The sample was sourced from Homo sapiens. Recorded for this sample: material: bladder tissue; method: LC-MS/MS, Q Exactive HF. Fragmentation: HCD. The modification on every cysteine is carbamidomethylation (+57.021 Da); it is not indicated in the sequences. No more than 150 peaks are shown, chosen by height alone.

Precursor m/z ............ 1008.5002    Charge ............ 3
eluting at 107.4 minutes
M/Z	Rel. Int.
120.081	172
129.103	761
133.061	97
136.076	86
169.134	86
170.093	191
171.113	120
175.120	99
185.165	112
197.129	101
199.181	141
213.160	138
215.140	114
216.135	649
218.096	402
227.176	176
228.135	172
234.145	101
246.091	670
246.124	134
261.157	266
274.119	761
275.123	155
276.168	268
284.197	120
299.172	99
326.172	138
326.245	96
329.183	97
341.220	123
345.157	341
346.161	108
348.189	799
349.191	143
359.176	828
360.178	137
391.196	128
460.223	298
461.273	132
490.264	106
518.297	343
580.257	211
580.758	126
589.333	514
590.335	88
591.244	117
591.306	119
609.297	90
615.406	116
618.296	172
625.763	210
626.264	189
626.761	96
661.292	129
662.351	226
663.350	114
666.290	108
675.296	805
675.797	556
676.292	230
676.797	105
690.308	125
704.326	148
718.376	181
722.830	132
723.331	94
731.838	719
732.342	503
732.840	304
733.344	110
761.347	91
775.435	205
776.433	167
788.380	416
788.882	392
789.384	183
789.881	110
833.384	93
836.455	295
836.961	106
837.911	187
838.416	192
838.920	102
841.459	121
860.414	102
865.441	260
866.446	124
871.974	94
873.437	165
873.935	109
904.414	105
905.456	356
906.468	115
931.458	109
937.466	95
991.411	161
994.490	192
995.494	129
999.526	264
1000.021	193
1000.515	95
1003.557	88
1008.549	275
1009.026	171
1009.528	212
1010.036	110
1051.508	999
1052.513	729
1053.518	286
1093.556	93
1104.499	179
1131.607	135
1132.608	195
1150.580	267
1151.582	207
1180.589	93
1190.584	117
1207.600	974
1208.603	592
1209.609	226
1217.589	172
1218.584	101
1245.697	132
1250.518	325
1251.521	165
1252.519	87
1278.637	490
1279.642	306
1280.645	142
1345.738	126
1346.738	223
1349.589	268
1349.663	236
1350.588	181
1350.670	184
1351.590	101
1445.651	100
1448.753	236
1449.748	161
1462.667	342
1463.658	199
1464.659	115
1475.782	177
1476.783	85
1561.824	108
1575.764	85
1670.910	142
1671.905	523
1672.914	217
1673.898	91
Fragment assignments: 120.081 [imm. F] | 133.061 [y1] | 171.113 [int AV] | 185.165 [int VL-CO] | 197.129 [int IT-H2O] | 199.181 [int LI-CO] | 213.160 [int VL] | 215.140 [int IT] | 216.135 [int SK] | 218.096 [a2] | 227.176 [int LI] | 228.135 [int AGV] | 246.091 [b2] | 261.157 [y2] | 284.197 [int AVL] | 299.172 [int VAAG] | 326.245 [int VLI] | 329.183 [int AGIS] | 348.189 [y3] | 349.191 [y3 iso1] | 359.176 [b3] | 360.178 [b3 iso1] | 460.223 [b4] | 461.273 [y4] | 518.297 [y5] | 589.333 [y6] | 590.335 [y6 iso1] | 618.296 [b6] | 718.376 [y7] | 833.384 [b8] | 865.441 [y8] | 866.446 [y8 iso1] | 904.414 [b9] | 994.490 [y9] | 995.494 [y9 iso1] | 1051.508 [y10] | 1052.513 [y10 iso1] | 1053.518 [y10 iso2] | 1150.580 [y11] | 1151.582 [y11 iso1] | 1190.584 [y12-NH3] | 1207.600 [y12] | 1208.603 [y12 iso1] | 1209.609 [y12 iso2] | 1250.518 [b12] | 1251.521 [b12 iso1] | 1252.519 [b12 iso2] | 1278.637 [y13] | 1279.642 [y13 iso1] | 1280.645 [y13 iso2] | 1349.589 [b13] | 1349.663 [y14] | 1350.588 [b13 iso1] | 1350.670 [y14 iso1] | 1351.590 [b13 iso2] | 1445.651 [b14-NH3] | 1448.753 [y15] | 1449.748 [y15 iso1] | 1462.667 [b14] | 1463.658 [b14 iso1] | 1464.659 [b14 iso2] | 1561.824 [y16] | 1575.764 [b15]
Best hit: NMITGTSQADCAVLIVAAGVGEFEAGISKN
ID confidence: confident
Chemical formula: C128H211N35O45S2 | Calculated monoisotopic mass: 3022.4740 Da | Precursor mass error: +1.6 ppm | Explained intensity: 49% | Cleavages seen: 24 of 29 | Order taken from the database: N1-M2, G5-T6, S7-Q8, D10-A12